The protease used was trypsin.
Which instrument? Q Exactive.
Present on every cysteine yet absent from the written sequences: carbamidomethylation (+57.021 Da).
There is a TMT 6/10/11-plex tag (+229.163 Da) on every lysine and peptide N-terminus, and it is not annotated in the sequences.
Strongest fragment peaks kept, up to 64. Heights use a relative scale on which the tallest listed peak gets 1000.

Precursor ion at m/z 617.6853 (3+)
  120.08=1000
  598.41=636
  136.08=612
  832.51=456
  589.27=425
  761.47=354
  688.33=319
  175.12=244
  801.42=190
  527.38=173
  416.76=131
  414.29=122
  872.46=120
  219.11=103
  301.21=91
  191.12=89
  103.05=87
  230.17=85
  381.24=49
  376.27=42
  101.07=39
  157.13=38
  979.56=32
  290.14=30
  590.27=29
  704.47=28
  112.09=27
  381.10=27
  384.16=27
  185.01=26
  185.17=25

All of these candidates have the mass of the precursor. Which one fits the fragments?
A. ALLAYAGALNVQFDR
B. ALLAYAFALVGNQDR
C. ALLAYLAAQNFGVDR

Select B (ALLAYAFALVGNQDR).

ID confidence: 99%
Fragment annotation: 101.07 is Imm-Q; 112.09 is Imm-R-NH3; 120.08 is Imm-F; 136.08 is Imm-Y; 175.12 is y1+; 191.12 is internal AF-CO; 219.11 is internal AF; 230.17 is intact tag; 290.14 is y2+; 301.21 is b1+; 414.29 is b2+; 527.38 is b3+; 589.27 is y5+; 598.41 is b4+; 688.33 is y6+; 761.47 is b5+; 801.42 is y7+; 832.51 is b6+; 872.46 is y8+